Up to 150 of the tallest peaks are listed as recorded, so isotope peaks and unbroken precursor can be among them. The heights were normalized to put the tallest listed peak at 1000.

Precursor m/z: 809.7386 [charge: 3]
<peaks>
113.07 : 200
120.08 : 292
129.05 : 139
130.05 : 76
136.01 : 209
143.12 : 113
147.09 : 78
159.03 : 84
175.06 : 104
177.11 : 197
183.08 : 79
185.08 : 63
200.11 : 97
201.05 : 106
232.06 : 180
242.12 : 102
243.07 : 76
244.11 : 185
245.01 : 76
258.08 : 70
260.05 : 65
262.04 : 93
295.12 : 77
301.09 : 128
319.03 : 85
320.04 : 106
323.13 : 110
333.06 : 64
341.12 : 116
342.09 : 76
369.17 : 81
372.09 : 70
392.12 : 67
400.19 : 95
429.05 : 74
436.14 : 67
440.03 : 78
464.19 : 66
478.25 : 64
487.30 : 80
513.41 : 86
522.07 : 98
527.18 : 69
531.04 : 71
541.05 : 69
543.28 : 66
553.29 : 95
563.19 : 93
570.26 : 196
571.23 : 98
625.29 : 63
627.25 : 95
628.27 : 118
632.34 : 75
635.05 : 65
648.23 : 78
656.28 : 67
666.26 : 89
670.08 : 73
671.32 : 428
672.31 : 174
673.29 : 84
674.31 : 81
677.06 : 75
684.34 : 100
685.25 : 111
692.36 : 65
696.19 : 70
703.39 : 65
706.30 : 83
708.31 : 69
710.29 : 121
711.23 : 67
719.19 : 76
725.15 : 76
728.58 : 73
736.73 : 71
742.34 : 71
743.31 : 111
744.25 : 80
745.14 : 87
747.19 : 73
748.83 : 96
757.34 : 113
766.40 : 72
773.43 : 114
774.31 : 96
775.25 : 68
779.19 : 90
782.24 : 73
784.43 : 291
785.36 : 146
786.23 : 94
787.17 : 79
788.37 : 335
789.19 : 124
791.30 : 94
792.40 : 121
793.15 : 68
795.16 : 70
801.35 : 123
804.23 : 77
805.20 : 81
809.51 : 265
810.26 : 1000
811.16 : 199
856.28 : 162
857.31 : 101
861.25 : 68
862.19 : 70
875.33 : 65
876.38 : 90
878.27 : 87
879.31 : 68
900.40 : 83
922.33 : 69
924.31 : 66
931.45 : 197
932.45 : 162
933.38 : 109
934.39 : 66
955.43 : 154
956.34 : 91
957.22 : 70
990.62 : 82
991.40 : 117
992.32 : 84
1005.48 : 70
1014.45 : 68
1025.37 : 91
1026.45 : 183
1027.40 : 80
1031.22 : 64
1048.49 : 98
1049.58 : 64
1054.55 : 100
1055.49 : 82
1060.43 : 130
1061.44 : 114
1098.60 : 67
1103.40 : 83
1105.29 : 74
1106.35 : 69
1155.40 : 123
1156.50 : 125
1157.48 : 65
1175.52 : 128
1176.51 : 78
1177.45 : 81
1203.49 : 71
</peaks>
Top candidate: [Carbamidomethyl]-FDKDNGGSLNFDEFLTGLRPK
Confidence: 40%
Lower-ranked matches: FD[Carbamidomethyl]KDNGGSLNFDEFLTGLRPK - 30%
Observed mass: 2426.194 Da
Annotation (best match): [(147.09, "y1"), (244.11, "y2"), (400.19, "y3"), (570.26, "y5"), (671.32, "y6"), (784.43, "y7"), (931.45, "y8"), (1060.43, "y9"), (1175.52, "y10"), (990.62, "y18²⁺"), (1054.55, "y19²⁺"), (320.04, "b2"), (563.19, "b4"), (791.30, "b7"), (878.27, "b8"), (991.40, "b9"), (1105.29, "b10"), (684.34, "b12²⁺"), (748.83, "b13²⁺"), (1014.45, "b18²⁺"), (129.05, "y1-H2O"), (861.25, "b8-NH3"), (177.11, "a1"), (553.29, "b10²⁺ or y5-NH3"), (120.08, "F immonium"), (571.23, "y5 isotope"), (672.31, "y6 isotope"), (785.36, "y7 isotope"), (992.32, "b9 isotope"), (1176.51, "y10 isotope")]

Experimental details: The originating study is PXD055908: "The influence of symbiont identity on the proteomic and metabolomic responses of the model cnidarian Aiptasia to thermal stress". Sample origin: Exaiptasia diaphana. Host fraction separated from symbionts by centrifugation, freeze-dried; proteins from metabolite-extraction pellet by filter-aided prep (SDC, reduction, alkylation, trypsin), C18 desalting; nanoLC C18 gradient, Orbitrap Fusion Lumos DDA top-20 HCD, ion-trap MS2. The sample: material: host tissue fraction (symbionts removed). For digestion, trypsin was used. Tandem mass spectra were obtained on Orbitrap Fusion Lumos by means of HCD fragmentation. Low-resolution MS/MS; allow 0.5 m/z on fragment masses.